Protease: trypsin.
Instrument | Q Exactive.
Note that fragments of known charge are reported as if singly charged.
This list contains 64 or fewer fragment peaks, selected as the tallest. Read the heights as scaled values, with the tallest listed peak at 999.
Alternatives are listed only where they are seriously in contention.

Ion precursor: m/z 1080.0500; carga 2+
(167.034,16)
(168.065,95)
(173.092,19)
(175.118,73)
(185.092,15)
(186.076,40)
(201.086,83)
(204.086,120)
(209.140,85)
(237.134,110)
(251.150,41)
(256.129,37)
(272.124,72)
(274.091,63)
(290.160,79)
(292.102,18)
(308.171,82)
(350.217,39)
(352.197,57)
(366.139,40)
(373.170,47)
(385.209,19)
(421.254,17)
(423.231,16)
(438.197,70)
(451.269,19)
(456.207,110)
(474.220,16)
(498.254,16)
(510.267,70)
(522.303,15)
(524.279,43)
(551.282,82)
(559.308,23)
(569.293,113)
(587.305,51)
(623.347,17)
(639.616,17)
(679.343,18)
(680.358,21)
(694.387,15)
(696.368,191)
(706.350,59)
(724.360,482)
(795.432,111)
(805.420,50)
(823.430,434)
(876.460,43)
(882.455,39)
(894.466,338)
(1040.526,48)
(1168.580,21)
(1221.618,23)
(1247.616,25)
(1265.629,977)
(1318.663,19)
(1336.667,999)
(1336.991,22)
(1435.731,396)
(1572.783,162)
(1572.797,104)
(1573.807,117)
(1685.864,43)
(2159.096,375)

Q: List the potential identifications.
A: AEATTLHVAPQGTAMAVSTFR
Reliability: high, 99%

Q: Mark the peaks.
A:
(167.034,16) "?"
(168.065,95) "?"
(173.092,19) "a2"
(175.118,73) "y1"
(185.092,15) "?"
(186.076,40) "?"
(201.086,83) "b2"
(204.086,120) "?"
(209.140,85) "internal-HV-CO"
(237.134,110) "internal-HV"
(251.150,41) "internal-LH"
(256.129,37) "?"
(272.124,72) "b3"
(274.091,63) "?"
(290.160,79) "?"
(292.102,18) "?"
(308.171,82) "internal-HVA"
(350.217,39) "internal-LHV"
(352.197,57) "internal-TLH"
(366.139,40) "?"
(373.170,47) "b4"
(385.209,19) "?"
(421.254,17) "internal-LHVA"
(423.231,16) "y3"
(438.197,70) "?"
(451.269,19) "internal-TLHV"
(456.207,110) "b5-H2O"
(474.220,16) "b5"
(498.254,16) "?"
(510.267,70) "y4"
(522.303,15) "?"
(524.279,43) "?"
(551.282,82) "b11-H2O++"
(559.308,23) "a6"
(569.293,113) "b6-H2O"
(587.305,51) "b6"
(623.347,17) "?"
(639.616,17) "?"
(679.343,18) "?"
(680.358,21) "?"
(694.387,15) "?"
(696.368,191) "a7"
(706.350,59) "b7-H2O"
(724.360,482) "b7"
(795.432,111) "a8"
(805.420,50) "b8-H2O"
(823.430,434) "b8"
(876.460,43) "b9-H2O"
(882.455,39) "y8"
(894.466,338) "b9"
(1040.526,48) "y10"
(1168.580,21) "y11"
(1221.618,23) "?"
(1247.616,25) "y12-H2O"
(1265.629,977) "y12"
(1318.663,19) "y13-H2O"
(1336.667,999) "y13"
(1336.991,22) "?"
(1435.731,396) "y14"
(1572.783,162) "?"
(1572.797,104) "y15"
(1573.807,117) "y15 iso1"
(1685.864,43) "y16"
(2159.096,375) "prec"

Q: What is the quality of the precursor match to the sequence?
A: Calculated m/z: 1080.0493; error: +0.6 ppm.

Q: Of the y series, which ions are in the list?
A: y1, y3, y4, y8, y10, y11, y12, y13, y14, y15 and y16.

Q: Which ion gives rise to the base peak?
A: m/z 1336.667 = y13; the last 13 residues (APQGTAMAVSTFR), charge 1+.